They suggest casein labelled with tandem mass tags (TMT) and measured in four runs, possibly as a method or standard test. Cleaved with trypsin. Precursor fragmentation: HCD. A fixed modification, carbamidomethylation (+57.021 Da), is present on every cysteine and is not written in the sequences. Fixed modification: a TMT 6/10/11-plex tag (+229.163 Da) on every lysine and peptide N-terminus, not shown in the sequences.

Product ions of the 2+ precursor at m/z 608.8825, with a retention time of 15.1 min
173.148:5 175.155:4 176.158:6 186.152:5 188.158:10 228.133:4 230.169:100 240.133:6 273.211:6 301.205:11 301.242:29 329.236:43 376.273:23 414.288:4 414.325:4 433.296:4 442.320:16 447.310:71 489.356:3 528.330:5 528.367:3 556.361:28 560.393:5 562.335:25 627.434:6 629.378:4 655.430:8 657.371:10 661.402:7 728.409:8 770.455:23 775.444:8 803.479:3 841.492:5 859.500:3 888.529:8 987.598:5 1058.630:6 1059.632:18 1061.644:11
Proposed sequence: VINVN(deam)AK
Confidence: high
Close rivals: n/a
Molecular formula: C49[13C]8H99N11[15N]2O15
Monoisotopic mass: 1215.7593 Da
Precursor mass error: -7.2 ppm
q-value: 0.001
Assignments: 228.133 IN internal, 230.169 tag ion, 301.242 a(1), 329.236 b(1), 376.273 y(1), 414.325 a(2), 442.320 b(2), 447.310 y(2), 528.367 a(3), 556.361 b(3), 562.335 y(3), 627.434 a(4), 655.430 b(4), 661.402 y(4), 770.455 b(5), 775.444 y(5), 841.492 b(6), 888.529 y(6)